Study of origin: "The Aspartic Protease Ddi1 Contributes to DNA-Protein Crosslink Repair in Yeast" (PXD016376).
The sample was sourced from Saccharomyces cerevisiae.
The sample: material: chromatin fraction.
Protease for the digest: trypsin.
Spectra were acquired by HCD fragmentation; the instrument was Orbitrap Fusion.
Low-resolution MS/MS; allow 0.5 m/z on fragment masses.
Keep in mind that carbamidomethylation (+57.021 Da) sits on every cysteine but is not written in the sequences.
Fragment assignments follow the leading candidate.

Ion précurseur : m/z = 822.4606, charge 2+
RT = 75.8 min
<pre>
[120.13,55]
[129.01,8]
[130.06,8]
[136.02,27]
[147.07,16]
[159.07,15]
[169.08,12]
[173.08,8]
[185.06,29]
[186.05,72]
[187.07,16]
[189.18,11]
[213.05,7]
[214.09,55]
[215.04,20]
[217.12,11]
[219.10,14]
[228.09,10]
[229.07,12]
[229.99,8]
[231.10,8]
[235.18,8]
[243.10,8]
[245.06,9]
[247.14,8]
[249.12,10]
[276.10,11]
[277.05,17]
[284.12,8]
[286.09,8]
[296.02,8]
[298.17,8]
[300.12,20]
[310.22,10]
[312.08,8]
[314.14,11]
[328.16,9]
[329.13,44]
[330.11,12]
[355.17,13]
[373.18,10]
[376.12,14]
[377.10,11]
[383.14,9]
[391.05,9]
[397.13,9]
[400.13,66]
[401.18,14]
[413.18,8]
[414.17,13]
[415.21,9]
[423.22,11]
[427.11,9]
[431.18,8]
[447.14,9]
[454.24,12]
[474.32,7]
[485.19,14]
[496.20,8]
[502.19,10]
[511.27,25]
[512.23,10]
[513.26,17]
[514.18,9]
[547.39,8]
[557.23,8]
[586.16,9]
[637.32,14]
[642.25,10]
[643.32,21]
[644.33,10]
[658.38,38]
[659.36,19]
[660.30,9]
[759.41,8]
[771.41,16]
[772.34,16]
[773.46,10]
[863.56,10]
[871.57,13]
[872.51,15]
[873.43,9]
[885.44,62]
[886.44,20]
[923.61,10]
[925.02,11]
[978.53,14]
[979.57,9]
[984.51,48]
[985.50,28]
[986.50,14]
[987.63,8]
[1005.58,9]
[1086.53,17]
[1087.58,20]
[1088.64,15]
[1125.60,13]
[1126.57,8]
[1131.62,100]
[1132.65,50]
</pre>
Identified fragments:
120.13 → F immonium
185.06 → y1
186.05 → a2
214.09 → b2
284.12 → y2
312.08 → b3-NH3
329.13 → b3
383.14 → b4-NH3
397.13 → y3
400.13 → b4
401.18 → b4 iso1
454.24 → y4
485.19 → a5
496.20 → b5-NH3
511.27 → y5
512.23 → y5 iso1
513.26 → b5
642.25 → b6-H2O
643.32 → b6-NH3
644.33 → b6-NH3 iso1
658.38 → y6
659.36 → y6 iso1
660.30 → b6
759.41 → b7
771.41 → y7
885.44 → y8
886.44 → y8 iso1
984.51 → y9
985.50 → y9 iso1
1131.62 → y10
1132.65 → y10 iso1
Likeliest peptide: NVDAIFVNIFGGIVR[Label:13C(6)15N(4)]
Confidence: 99%
Chemical formula: C70[13C]6H120N16[15N]4O20; Mass error: -0.2 ppm; Explained intensity: 53%; Bond coverage: 13 of 14; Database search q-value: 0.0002; From protein: Succinate--CoA ligase [ADP-forming] subunit beta, mitochondrial (LSC2, P53312); Residues: 350-364; Protein's organism: Saccharomyces cerevisiae; Observed mass: 1642.907 Da